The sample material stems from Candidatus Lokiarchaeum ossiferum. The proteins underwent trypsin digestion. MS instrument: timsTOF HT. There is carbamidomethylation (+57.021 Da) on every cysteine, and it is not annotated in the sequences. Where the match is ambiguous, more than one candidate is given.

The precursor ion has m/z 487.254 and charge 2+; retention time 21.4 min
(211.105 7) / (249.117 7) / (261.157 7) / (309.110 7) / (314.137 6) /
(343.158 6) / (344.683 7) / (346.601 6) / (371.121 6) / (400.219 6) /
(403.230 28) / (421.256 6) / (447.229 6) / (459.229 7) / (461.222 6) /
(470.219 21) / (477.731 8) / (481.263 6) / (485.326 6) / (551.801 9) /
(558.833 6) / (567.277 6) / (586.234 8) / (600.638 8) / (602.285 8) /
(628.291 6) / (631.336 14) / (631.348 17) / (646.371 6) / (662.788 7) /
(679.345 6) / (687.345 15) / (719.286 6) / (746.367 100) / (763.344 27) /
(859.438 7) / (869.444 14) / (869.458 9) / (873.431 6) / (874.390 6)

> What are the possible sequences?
{"NIDVEAANK": 0.99}

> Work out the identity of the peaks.
211.105 b2-NH3+ | 261.157 y2+ | 343.158 b3+ | 403.230 y4+ | 631.336 y6+ | 746.367 y7+ | 859.438 y8+

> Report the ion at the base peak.
The peak at m/z 746.367 is assigned to y7+, which represents the last 7 residues (DVEAANK), charge 1+.

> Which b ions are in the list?
b3.

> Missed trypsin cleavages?
The peptide contains none.

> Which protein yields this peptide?
Glyoxylate reductase (NEF87_002044, A0ABY6HQJ2), residues 81 to 89.